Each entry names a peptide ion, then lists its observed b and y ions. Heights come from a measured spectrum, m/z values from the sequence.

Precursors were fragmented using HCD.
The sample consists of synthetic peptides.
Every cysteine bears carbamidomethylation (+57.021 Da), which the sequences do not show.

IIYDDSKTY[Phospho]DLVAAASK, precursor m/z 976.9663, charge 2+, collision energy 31
147.113 Th / 300 y1
227.175 Th / 550 b2
234.145 Th / 680 y2
305.182 Th / 570 y3
376.219 Th / 530 y4
447.256 Th / 720 y5
505.266 Th / 60 b4
546.325 Th / 190 y6
620.293 Th / 130 b5
623.808 Th / 120 y11++
647.766 Th / 180 b10++
659.409 Th / 150 y7
667.324 Th / 290 y12++
704.308 Th / 250 b11++
707.325 Th / 40 b6
724.837 Th / 250 y13++
753.842 Th / 100 b12++
774.436 Th / 60 y8
782.351 Th / 330 y14++
789.360 Th / 40 b13++
863.882 Th / 1000 y15++
920.424 Th / 340 y16++
936.467 Th / 110 b8
1017.465 Th / 140 y9
1118.513 Th / 440 y10
1246.608 Th / 170 y11
1294.524 Th / 290 b10
1333.640 Th / 250 y12
1407.608 Th / 240 b11
1506.676 Th / 40 b12
1563.694 Th / 40 y14

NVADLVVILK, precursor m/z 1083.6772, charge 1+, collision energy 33
147.113 Th / 60 y1
214.119 Th / 320 b2
260.197 Th / 170 y2
285.156 Th / 110 b3
373.281 Th / 170 y3
400.183 Th / 690 b4
472.349 Th / 360 y4
513.267 Th / 820 b5
571.418 Th / 120 y5
612.335 Th / 1000 b6
684.502 Th / 80 y6
711.404 Th / 540 b7
799.529 Th / 30 y7
824.488 Th / 120 b8
870.566 Th / 30 y8
937.572 Th / 20 b9

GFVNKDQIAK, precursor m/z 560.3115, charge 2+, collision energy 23
147.113 Th / 500 y1
218.150 Th / 500 y2
458.267 Th / 1000 y8++
816.457 Th / 1000 y7

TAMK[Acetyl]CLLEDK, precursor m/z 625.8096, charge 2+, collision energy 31
147.113 Th / 150 y1
173.092 Th / 670 b2
262.140 Th / 440 y2
304.133 Th / 60 b3
391.182 Th / 280 y3
474.238 Th / 300 b4
504.266 Th / 360 y4
539.767 Th / 620 y8++
575.286 Th / 160 y9++
617.350 Th / 250 y5
634.269 Th / 40 b5
747.353 Th / 50 b6
777.381 Th / 1000 y6
860.437 Th / 10 b7
947.487 Th / 780 y7
1078.527 Th / 740 y8
1149.564 Th / 90 y9

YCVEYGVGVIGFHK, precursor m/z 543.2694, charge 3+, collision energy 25
147.113 Th / 40 y1
284.172 Th / 90 y2
301.176 Th / 110 y5++
324.101 Th / 410 b2
379.221 Th / 280 y7++
423.170 Th / 30 b3
428.756 Th / 40 y8++
431.240 Th / 30 y3
457.266 Th / 20 y9++
488.262 Th / 380 y4
538.798 Th / 230 y10++
552.212 Th / 90 b4
601.346 Th / 450 y5
603.319 Th / 280 y11++
652.854 Th / 1000 y12++
700.414 Th / 40 y6
732.869 Th / 340 y13++
757.436 Th / 600 y7
772.297 Th / 280 b6
856.504 Th / 30 y8
913.525 Th / 90 y9
928.387 Th / 230 b8
1027.455 Th / 40 b9
1076.589 Th / 130 y10
1205.631 Th / 30 y11